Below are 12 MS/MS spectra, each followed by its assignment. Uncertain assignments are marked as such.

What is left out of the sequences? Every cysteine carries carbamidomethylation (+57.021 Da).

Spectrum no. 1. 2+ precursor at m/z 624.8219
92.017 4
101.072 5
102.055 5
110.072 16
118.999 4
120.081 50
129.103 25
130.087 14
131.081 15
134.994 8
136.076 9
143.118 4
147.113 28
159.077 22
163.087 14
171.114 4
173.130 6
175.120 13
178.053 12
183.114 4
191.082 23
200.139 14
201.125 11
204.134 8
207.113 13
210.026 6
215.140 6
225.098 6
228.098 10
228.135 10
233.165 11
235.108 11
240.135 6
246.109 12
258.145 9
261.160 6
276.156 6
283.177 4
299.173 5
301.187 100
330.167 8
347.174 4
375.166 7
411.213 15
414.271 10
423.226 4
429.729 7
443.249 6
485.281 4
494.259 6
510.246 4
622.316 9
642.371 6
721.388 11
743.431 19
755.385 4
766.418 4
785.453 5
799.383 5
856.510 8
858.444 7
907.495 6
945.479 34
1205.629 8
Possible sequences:
1. [+43.0058]-FISHVQAFEK - 90%
Ions assigned: 101.072 -> Q immonium, 102.055 -> E immonium, 110.072 -> H immonium, 120.081 -> F immonium, 129.103 -> y1-H2O, 130.087 -> y1-NH3, 147.113 -> y1, 163.087 -> a1, 191.082 -> b1, 258.145 -> y2-H2O, 276.156 -> y2, 299.173 -> int. VQA, 347.174 -> int. QAF, 423.226 -> y3, 429.729 -> y7++, 494.259 -> y4, 510.246 -> b4-H2O, 622.316 -> y5, 721.388 -> y6, 755.385 -> b6, 858.444 -> y7, 945.479 -> y8

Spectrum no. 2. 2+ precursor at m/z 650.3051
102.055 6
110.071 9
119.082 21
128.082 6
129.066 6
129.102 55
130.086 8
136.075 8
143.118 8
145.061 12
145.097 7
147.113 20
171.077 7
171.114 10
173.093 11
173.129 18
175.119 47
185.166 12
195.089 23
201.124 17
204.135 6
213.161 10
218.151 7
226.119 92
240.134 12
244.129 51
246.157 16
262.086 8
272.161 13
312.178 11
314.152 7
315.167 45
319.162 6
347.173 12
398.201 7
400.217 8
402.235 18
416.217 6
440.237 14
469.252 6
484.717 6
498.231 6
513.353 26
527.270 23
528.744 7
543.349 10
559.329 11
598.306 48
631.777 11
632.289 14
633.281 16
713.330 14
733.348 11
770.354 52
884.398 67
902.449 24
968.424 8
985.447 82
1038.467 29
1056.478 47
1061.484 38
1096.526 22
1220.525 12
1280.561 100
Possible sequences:
1. [+43.0058]-TVATNGDASGAHR - 90%
Ions assigned: 110.071 -> H immonium, 129.066 -> int. GA, 143.118 -> int. VA-CO, 145.061 -> b1, 145.097 -> int. AT-CO, 171.114 -> int. VA, 173.093 -> int. AT, 175.119 -> y1, 226.119 -> b2-H2O, 244.129 -> b2, 272.161 -> int. VAT, 312.178 -> y2, 315.167 -> b3, 398.201 -> b4-H2O, 416.217 -> b4, 440.237 -> y4, 484.717 -> y10-NH3++, 527.270 -> y5, 528.744 -> y11++, 598.306 -> y6, 713.330 -> y7, 770.354 -> y8, 884.398 -> y9, 968.424 -> y10-NH3, 985.447 -> y10, 1038.467 -> y11-H2O, 1056.478 -> y11

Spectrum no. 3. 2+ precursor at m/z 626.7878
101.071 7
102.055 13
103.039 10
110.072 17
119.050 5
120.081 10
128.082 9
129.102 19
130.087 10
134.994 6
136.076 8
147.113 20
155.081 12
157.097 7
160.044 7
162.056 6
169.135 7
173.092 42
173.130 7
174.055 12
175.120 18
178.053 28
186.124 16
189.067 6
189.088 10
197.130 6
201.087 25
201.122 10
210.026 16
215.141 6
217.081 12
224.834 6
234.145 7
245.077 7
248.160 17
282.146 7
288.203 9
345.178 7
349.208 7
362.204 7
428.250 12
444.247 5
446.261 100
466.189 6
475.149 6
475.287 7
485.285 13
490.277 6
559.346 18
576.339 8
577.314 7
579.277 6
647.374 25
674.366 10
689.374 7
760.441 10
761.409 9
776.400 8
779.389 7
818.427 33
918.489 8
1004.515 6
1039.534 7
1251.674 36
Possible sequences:
1. SNNGTSLICMR - 50%
2. KGDMEDTSIEK - 10%
Ions assigned (best match): 175.120 -> y1, 466.189 -> y3, 579.277 -> y4, 779.389 -> y6

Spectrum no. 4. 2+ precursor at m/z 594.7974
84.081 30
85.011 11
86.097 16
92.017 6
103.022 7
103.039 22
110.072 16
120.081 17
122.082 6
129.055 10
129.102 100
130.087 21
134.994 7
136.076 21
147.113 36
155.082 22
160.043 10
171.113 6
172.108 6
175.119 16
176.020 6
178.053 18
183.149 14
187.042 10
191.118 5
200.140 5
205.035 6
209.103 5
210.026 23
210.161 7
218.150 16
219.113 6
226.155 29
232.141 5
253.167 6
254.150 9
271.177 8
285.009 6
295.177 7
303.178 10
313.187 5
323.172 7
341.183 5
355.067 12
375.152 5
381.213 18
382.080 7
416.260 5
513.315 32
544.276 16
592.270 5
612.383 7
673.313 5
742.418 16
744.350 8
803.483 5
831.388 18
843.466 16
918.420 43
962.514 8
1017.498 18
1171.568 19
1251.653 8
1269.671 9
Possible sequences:
1. [+43.0058]-KVSSAEYYAK - 90%
Ions assigned: 84.081 -> K-NH3 immonium, 129.102 -> y1-H2O, 130.087 -> y1-NH3, 136.076 -> Y immonium, 147.113 -> y1, 172.108 -> b1, 200.140 -> y2-H2O, 218.150 -> y2, 253.167 -> b2-H2O, 254.150 -> b2-NH3, 271.177 -> b2, 341.183 -> b3-NH3, 375.152 -> int. SSAE, 381.213 -> y3, 544.276 -> y4, 673.313 -> y5, 744.350 -> y6, 831.388 -> y7, 918.420 -> y8, 1017.498 -> y9

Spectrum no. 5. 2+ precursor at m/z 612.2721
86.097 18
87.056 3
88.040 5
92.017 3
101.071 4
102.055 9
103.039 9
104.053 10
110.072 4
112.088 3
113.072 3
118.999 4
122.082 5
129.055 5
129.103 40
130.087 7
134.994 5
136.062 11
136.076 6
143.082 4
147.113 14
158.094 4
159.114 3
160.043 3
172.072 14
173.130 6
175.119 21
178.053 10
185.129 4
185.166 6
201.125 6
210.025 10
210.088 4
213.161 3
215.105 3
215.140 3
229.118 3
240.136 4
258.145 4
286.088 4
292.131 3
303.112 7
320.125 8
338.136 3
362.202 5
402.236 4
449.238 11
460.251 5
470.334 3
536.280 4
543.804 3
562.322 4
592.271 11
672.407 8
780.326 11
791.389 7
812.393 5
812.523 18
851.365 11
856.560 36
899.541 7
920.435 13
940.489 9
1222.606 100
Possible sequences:
1. NGMENDLSSQK as its M+1 isotope - 99%
Ions assigned: 86.097 -> L/I immonium, 87.056 -> a1, 88.040 -> D immonium, 101.071 -> Q immonium, 102.055 -> E immonium, 104.053 -> M immonium, 129.103 -> y1-H2O, 130.087 -> y1-NH3, 147.113 -> y1, 172.072 -> b2, 258.145 -> y2-NH3, 286.088 -> b3-NH3, 303.112 -> b3, 362.202 -> y3, 449.238 -> y4, 562.322 -> y5, 791.389 -> y7, 920.435 -> y8

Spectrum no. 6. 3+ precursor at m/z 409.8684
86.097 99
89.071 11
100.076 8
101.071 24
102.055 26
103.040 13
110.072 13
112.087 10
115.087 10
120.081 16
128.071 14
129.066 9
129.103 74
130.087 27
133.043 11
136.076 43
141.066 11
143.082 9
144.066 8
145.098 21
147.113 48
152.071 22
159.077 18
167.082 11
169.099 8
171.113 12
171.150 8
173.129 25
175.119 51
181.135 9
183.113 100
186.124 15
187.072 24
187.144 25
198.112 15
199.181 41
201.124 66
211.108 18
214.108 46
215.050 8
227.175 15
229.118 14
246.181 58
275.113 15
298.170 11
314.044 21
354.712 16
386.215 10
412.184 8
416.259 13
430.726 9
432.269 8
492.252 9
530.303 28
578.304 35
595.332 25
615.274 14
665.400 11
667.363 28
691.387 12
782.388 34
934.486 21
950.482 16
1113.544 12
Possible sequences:
1. ACTLDHNAAVR - 85%
Ions assigned: 86.097 -> L/I immonium, 110.072 -> H immonium, 112.087 -> R-NH3 immonium, 133.043 -> C(cam) immonium, 175.119 -> y1, 416.259 -> y4, 530.303 -> y5, 667.363 -> y6, 782.388 -> y7

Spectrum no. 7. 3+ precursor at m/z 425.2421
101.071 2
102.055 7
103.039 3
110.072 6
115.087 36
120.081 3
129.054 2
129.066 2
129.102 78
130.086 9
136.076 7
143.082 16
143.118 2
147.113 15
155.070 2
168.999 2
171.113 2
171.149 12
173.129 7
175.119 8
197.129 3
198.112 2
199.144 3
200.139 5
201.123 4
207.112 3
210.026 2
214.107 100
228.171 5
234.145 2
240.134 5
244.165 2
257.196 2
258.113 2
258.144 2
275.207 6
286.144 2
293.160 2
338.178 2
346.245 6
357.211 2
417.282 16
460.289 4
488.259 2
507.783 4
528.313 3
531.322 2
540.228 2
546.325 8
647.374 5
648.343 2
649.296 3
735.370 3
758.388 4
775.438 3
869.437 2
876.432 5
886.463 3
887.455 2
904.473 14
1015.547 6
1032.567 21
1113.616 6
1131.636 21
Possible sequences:
1. [+43.0058]-VVKEQTEAAKK - 85%
Ions assigned: 101.071 -> Q immonium, 102.055 -> E immonium, 115.087 -> a1, 129.102 -> y1-H2O, 130.086 -> y1-NH3, 143.082 -> b1, 147.113 -> y1, 257.196 -> y2-H2O, 275.207 -> y2, 346.245 -> y3, 357.211 -> int. VKE, 417.282 -> y4, 507.783 -> y9-H2O++, 528.313 -> y5-H2O, 546.325 -> y5, 647.374 -> y6, 775.438 -> y7, 886.463 -> y8-H2O, 887.455 -> y8-NH3, 904.473 -> y8, 1015.547 -> y9-NH3, 1032.567 -> y9, 1113.616 -> y10-H2O, 1131.636 -> y10

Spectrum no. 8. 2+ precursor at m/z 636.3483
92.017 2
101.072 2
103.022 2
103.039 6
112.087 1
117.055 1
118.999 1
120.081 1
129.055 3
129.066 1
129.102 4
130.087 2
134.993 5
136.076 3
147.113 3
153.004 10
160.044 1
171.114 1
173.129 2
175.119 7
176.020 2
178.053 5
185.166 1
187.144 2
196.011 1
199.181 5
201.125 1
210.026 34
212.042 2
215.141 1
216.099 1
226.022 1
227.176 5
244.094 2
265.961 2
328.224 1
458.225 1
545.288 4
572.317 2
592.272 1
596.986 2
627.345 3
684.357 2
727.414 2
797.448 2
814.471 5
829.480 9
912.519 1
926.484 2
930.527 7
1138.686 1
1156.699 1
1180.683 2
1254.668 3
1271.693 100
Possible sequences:
1. LSQEIRPICR - 65%
Ions assigned: 101.072 -> Q immonium, 112.087 -> R-NH3 immonium, 173.129 -> a2, 175.119 -> y1, 201.125 -> b2, 458.225 -> b4, 545.288 -> y4, 627.345 -> parent-H2O++, 684.357 -> y5-NH3, 727.414 -> b6, 797.448 -> y6-NH3, 814.471 -> y6, 926.484 -> y7-NH3, 1271.693 -> parent

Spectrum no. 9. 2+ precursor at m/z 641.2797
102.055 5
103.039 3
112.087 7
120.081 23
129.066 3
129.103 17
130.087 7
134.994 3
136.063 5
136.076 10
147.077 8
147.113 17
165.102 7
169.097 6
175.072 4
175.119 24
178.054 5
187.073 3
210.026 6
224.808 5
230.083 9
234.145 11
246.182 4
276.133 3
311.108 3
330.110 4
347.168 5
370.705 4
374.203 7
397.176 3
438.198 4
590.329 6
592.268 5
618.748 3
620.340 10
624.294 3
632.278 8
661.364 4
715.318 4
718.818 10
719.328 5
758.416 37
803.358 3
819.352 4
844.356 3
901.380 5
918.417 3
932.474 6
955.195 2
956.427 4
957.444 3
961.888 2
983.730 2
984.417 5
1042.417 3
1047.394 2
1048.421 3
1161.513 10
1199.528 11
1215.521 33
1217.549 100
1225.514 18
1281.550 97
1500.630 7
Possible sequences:
1. RPEW[+31.9898]NEGM[+15.9949]SK - 35%
Ions assigned: 102.055 -> E immonium, 112.087 -> R-NH3 immonium, 129.103 -> y1-H2O, 130.087 -> y1-NH3, 147.113 -> y1, 234.145 -> y2, 374.203 -> y4-CH4SO, 438.198 -> y4, 632.278 -> parent-H2O++, 715.318 -> b5, 844.356 -> b6, 901.380 -> b7, 984.417 -> b8-CH4SO, 1048.421 -> b8, 1281.550 -> parent

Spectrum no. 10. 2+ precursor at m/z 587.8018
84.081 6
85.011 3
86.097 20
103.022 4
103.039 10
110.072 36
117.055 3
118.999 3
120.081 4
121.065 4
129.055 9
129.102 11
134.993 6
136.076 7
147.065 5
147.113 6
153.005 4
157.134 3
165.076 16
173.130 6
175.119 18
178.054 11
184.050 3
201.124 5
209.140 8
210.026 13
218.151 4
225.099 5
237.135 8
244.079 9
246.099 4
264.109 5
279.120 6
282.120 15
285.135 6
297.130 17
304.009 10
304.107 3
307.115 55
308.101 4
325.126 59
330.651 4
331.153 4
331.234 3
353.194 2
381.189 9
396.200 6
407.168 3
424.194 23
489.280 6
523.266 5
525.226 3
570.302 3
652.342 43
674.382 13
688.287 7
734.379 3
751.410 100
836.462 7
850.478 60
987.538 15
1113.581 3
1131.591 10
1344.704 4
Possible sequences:
1. [+43.0058]-GSHVVYNSIR - 85%
Ions assigned: 86.097 -> L/I immonium, 110.072 -> H immonium, 136.076 -> Y immonium, 173.130 -> int. SI-CO, 175.119 -> y1, 201.124 -> int. SI, 209.140 -> int. HV-CO, 225.099 -> int. SH, 237.135 -> int. HV, 297.130 -> a3, 307.115 -> b3-H2O, 325.126 -> b3, 396.200 -> a4, 424.194 -> b4, 489.280 -> y4, 523.266 -> b5, 652.342 -> y5, 734.379 -> y6-NH3, 751.410 -> y6, 850.478 -> y7, 987.538 -> y8

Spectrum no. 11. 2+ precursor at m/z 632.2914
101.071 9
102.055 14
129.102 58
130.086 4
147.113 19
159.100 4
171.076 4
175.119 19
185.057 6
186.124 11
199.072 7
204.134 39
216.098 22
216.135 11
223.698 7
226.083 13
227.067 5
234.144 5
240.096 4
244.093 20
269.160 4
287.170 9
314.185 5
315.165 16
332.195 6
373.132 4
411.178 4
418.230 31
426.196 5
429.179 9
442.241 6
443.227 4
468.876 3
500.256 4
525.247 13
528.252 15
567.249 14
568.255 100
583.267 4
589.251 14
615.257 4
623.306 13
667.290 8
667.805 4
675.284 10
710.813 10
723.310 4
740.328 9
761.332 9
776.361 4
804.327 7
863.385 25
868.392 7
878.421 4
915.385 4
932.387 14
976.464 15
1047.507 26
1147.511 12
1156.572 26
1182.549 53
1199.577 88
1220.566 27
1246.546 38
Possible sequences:
1. [+43.0058]-NRDVM[+15.9949]EQQGK - 85%
Ions assigned: 101.071 -> Q immonium, 102.055 -> E immonium, 129.102 -> y1-H2O, 130.086 -> y1-NH3, 147.113 -> y1, 186.124 -> y2-H2O, 204.134 -> y2, 315.165 -> y3-NH3, 332.195 -> y3, 411.178 -> b3-H2O, 429.179 -> b3, 442.241 -> y4-H2O, 443.227 -> y4-NH3, 500.256 -> a4, 528.252 -> b4, 675.284 -> b5, 740.328 -> b6-CH4SO, 804.327 -> b6, 868.392 -> b7-CH4SO, 932.387 -> b7

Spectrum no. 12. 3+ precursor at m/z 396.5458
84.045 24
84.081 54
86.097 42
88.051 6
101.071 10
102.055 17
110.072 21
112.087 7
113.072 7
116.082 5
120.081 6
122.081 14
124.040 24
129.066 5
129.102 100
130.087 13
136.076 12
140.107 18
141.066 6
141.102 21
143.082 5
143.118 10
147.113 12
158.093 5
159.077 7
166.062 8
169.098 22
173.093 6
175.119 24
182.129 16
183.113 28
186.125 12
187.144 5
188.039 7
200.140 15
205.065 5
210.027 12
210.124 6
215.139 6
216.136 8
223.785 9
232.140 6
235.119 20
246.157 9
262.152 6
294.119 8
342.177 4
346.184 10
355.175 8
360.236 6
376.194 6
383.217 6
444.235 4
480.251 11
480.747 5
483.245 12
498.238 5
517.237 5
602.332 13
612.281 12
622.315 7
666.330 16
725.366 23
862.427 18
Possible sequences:
1. QVPHLEHNGR as its M+1 isotope - 90%
Ions assigned: 84.045 -> E-H2O immonium, 86.097 -> L/I immonium, 101.071 -> a1, 102.055 -> E immonium, 110.072 -> H immonium, 112.087 -> R-NH3 immonium, 158.093 -> y1-NH3, 175.119 -> y1, 200.140 -> a2, 210.124 -> b2-H2O, 232.140 -> y2, 346.184 -> y3, 444.235 -> b4-H2O, 480.251 -> y8++, 483.245 -> y4, 498.238 -> b9-NH3++, 612.281 -> y5, 725.366 -> y6, 862.427 -> y7

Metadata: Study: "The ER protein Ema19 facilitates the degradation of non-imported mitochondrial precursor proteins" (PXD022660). The study's record names Chlamydomonas reinhardtii and Saccharomyces cerevisiae. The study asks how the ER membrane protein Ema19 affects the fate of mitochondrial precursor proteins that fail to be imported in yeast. Proteins were subjected to digestion with trypsin. Acquisition was done on Q Exactive HF. Where isotope peaks gave a fragment's charge, it was converted to its singly charged m/z.